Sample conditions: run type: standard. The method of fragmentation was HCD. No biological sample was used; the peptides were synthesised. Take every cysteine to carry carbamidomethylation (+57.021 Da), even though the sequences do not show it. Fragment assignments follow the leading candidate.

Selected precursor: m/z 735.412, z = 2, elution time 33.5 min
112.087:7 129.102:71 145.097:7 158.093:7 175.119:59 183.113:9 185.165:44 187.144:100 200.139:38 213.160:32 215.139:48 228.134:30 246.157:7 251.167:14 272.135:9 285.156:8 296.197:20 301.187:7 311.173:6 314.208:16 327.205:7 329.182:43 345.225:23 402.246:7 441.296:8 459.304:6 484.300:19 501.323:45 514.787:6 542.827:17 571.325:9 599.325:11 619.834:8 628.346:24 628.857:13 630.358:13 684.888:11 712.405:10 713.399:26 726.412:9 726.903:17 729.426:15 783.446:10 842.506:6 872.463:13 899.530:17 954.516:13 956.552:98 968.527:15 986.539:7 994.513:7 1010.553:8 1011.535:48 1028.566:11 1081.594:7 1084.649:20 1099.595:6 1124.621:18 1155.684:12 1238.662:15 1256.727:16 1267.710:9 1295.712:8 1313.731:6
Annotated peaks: 175.12 is y1 +R; 246.16 is y2 +A; 345.23 is y3 +V; 501.32 is y4 +R; 729.43 is y6 +LD; 1028.57 is y10; 514.79 is y10++; 571.33 is y11++ +L; 628.35 is y12++ +N; 684.89 is y13++ +L; 215.14 is b2 +TL; 329.18 is b3 +N; 1295.71 is b13; 158.09 is y1-NH3; 484.30 is y4-NH3; 599.33 is y5-NH3; 712.41 is y6-NH3; 783.45 is y7-NH3; 954.52 is y9-NH3; 1010.55 is y10-H2O; 1011.54 is y10-NH3; 1124.62 is y11-NH3; 1238.66 is y12-NH3; 619.83 is y12-NH3++; 311.17 is b3-H2O; 187.14 is a2; 301.19 is a3; 1267.71 is a13; 726.41 is prec-H2O++; 726.90 is prec-NH3++; 200.14 is internal LN-CO; 228.13 is internal LN; 272.14 is internal DR; 285.16 is internal NLG; 112.09 is imm R-NH3
Suggested sequence: TLNLGGNALDRVAR, very high
Formula: C61H108N22O20
Theoretical neutral mass: 1468.8110 Da
Share of listed intensity explained: 57%
Cleavages seen: 9 of 13
Neutral mass: 1468.809 Da